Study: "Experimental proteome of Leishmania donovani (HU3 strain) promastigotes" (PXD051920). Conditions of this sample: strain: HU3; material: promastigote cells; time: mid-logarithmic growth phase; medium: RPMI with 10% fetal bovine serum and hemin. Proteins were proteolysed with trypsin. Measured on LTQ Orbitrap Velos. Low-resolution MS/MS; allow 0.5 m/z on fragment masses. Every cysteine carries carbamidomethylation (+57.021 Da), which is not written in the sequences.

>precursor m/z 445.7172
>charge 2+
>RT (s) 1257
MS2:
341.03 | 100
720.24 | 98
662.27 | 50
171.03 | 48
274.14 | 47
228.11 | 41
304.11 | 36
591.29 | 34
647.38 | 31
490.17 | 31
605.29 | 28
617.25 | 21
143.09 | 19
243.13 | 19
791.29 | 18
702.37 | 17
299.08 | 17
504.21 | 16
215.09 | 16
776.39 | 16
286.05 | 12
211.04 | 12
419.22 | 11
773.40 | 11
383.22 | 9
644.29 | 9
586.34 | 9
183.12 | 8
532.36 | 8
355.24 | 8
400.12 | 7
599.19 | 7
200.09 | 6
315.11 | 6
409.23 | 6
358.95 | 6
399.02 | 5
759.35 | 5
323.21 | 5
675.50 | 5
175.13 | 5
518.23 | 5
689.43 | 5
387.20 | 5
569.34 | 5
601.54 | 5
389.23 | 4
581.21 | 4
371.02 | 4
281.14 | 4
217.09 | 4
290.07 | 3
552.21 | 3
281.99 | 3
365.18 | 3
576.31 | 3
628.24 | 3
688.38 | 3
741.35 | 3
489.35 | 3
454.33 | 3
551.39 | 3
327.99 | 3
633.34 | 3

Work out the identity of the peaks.
a2 (143.09), b2 (171.03), y1 (175.13), y2 (274.14), b3 (286.05), b4 (387.20), y3 (389.23), y4 (504.21), b6-H2O (599.19), y5 (605.29), b6 (617.25), y6 (720.24), y7 (791.29)

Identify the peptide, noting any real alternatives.
VADTDDVR
Est. probability: 99%

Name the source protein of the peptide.
phosphoenolpyruvate carboxykinase (ATP) (CGC20_32470, A0A3S7X0U3), residues 50 to 57 (shared; other genes: 2).

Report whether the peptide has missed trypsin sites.
No missed cleavages.

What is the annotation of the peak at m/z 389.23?
Peak m/z 389.23 -> y3: the last 3 residues (DVR), charge 1+.

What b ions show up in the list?
b2, b3, b4 and b6.